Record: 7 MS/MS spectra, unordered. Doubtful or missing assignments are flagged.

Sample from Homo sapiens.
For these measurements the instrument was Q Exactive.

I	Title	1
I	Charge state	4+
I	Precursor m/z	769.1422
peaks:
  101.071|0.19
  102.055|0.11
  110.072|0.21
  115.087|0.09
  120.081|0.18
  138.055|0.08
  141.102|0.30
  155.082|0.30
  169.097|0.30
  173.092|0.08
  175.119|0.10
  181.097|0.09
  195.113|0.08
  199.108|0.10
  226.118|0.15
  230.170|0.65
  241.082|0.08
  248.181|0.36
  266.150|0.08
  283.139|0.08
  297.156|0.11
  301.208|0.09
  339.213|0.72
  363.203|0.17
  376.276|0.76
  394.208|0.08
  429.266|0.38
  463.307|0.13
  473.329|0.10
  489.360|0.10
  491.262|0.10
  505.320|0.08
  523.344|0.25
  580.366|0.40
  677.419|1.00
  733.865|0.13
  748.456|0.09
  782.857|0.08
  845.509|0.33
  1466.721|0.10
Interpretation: not identified

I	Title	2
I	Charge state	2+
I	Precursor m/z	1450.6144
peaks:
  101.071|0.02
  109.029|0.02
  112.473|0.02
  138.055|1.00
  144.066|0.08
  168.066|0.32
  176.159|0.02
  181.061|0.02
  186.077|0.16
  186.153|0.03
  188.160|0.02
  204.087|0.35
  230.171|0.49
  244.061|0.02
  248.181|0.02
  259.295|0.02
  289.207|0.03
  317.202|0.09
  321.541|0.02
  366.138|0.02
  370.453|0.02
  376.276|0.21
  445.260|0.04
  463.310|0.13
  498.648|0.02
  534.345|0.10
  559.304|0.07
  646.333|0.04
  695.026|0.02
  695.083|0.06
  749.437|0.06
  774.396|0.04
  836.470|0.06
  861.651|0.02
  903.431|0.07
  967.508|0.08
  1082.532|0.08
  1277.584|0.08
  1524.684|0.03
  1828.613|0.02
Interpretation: (+229.16)-SQNSQESTADES(+79.97)EDDMSSQASK(+229.16) picked at isotope +1, probability 95%
Residues whose order the peaks leave open: S7-D10, E11-D14, S18-Q19
Peak identities: y1 +K(+229.16) at 376.276, y2 +S at 463.310, y3 +A at 534.345, y5 +SQ at 749.437, y6 +S at 836.470, y7 +M at 967.508, y8 +D at 1082.532, b1 +(+229.16)-S at 317.202, b2 +Q at 445.260, b3 +N at 559.304, b4 +S at 646.333, b5 +Q at 774.396, b6 +E at 903.431, b10 at 1277.584, a1 at 289.207, Q immonium at 101.071, tag ion at 230.171

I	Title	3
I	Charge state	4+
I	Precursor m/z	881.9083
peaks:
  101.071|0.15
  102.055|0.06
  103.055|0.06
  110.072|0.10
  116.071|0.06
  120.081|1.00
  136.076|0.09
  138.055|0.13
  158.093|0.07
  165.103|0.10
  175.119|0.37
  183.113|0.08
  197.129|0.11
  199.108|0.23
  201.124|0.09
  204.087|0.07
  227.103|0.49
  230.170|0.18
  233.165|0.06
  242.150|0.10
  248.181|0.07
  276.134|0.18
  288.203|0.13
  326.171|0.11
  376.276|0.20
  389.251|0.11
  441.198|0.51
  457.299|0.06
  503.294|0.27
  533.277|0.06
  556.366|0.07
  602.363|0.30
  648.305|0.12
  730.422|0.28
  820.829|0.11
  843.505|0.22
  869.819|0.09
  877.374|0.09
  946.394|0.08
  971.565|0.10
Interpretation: unassigned

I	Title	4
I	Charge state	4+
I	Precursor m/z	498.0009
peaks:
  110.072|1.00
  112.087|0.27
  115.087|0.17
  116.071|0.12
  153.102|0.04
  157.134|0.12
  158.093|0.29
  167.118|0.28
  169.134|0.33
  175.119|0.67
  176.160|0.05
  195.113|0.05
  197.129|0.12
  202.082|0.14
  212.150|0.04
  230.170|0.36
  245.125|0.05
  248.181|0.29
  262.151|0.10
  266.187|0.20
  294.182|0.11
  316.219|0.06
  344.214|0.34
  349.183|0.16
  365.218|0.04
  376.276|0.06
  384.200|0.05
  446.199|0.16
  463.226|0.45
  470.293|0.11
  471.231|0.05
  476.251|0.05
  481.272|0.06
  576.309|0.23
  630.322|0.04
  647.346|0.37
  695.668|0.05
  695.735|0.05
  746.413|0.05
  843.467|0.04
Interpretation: (+229.16)-NHSGSRT(+79.97)PPVALNSSR, probability 40%; else (+229.16)-NHS(+79.97)GSRTPPVALNSSR, probability 35%; else (+229.16)-NHSGS(+79.97)RTPPVALNSSR, probability 20%
Same sequence; the site is what is uncertain.
Peak identities (best match): y1 +R at 175.119, y2 +S at 262.151, y3 +S at 349.183, y4 +N at 463.226, y5 +L at 576.309, y6 +A at 647.346, y7 +V at 746.413, y8 +P at 843.467, b1 +(+229.16)-N at 344.214, b2 +H at 481.272, y1-NH3 at 158.093, y2-NH3 at 245.125, y4-NH3 at 446.199, y6-NH3 at 630.322, b7-H3PO4++ at 476.251, a1 at 316.219, internal-PP-CO at 167.118, internal-PV-CO at 169.134, internal-PP at 195.113, internal-PV at 197.129, internal-NS at 202.082, internal-PPV at 294.182, internal-PPVA at 365.218, H immonium at 110.072, R-NH3 immonium at 112.087, tag ion at 230.170

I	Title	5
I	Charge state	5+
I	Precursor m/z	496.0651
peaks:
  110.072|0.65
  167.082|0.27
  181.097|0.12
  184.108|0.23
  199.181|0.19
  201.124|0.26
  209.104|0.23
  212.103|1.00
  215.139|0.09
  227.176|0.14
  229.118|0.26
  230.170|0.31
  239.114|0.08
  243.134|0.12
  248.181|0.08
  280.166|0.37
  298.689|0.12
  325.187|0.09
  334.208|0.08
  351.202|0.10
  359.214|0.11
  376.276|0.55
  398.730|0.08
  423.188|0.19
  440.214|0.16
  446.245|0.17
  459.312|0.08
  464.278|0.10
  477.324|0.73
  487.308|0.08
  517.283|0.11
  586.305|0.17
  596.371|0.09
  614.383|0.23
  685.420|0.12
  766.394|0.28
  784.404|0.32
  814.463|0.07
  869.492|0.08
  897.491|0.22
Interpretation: not identified

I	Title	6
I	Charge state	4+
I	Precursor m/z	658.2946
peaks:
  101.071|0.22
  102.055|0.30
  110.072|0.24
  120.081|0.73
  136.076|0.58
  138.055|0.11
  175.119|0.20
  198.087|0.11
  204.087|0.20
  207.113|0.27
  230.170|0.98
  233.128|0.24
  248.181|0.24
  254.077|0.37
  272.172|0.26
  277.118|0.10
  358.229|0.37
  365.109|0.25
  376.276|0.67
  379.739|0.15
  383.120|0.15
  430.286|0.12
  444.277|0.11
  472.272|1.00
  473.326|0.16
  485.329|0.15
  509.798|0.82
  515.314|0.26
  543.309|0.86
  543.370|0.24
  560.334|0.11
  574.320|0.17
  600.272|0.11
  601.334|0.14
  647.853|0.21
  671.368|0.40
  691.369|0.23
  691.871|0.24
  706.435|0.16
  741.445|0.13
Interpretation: (+229.16)-QNAQS(+79.97)S(+79.97)DESFEPYPERK(+229.16), probability 80%; else (+229.16)-QNAQSS(+79.97)DES(+79.97)FEPYPERK(+229.16), probability 10%; else (+229.16)-QNAQS(+79.97)SDES(+79.97)FEPYPERK(+229.16), probability 5%
Same sequence; the site is what is uncertain.
Peak identities (best match): y1 +K(+229.16) at 376.276, y4++ +PER at 379.739, y6++ +PY at 509.798, y7++ +E at 574.320, y8++ +F at 647.853, y9++ +S at 691.369, b1 +(+229.16)-Q at 358.229, b2 +N at 472.272, b3 +A at 543.309, b4 +Q at 671.368, y4-NH3 at 741.445, a2 at 444.277, a3 at 515.314, internal-FE at 277.118, Q immonium at 101.071, E immonium at 102.055, F immonium at 120.081, Y immonium at 136.076, tag ion at 230.170, y9++ iso1 at 691.871

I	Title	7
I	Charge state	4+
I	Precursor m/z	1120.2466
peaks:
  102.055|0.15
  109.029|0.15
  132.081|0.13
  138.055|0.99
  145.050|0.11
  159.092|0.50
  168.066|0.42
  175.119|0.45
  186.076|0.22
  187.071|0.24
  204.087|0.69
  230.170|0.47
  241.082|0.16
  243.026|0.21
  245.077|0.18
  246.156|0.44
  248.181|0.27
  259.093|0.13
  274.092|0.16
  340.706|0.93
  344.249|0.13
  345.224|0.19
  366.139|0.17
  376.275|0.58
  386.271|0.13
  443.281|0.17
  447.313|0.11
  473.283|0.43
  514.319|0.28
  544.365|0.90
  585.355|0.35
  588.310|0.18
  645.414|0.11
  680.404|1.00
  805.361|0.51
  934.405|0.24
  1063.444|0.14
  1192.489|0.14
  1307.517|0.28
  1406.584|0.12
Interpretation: no peptide assigned